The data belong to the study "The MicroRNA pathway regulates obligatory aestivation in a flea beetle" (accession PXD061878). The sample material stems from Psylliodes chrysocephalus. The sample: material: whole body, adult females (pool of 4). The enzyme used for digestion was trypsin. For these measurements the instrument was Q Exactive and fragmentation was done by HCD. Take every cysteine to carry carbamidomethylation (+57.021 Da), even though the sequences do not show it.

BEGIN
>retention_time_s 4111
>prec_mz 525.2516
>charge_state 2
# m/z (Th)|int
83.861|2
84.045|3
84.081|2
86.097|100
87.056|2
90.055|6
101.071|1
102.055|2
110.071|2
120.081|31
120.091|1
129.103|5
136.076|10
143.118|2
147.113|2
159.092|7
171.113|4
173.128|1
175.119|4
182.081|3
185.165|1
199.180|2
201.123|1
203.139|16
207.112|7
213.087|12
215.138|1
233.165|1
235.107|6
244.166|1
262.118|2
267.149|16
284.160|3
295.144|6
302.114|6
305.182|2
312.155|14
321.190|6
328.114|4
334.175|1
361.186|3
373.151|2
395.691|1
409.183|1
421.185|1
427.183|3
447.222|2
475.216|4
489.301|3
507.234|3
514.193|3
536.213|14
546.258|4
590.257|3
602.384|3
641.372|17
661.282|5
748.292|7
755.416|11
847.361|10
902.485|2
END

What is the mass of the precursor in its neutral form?
1048.489 Da; that is (m/z − 1.00728) times 2.

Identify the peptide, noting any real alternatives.
YAWDPDVIA
Posterior probability: 0.99

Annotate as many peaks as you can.
86.10 is immonium L/I | 90.06 is y1 | 136.08 is immonium Y | 159.09 is immonium W | 203.14 is y2 | 207.11 is a2 | 213.09 is DP internal | 235.11 is b2 | 302.11 is WD internal | 312.16 is PDV internal | 328.11 is DPD internal | 373.15 is AWD internal | 421.19 is b3 | 427.18 is DPDV internal | 514.19 is WDPD internal | 536.21 is b4 | 748.29 is b6 | 847.36 is b7
Likely interfering peptide: FFNPQQLR (2+, m/z 525.28): 175.12 is y1 | 295.14 is b2 | 409.18 is b3 | 641.37 is y5 | 755.42 is y6 | 902.49 is y7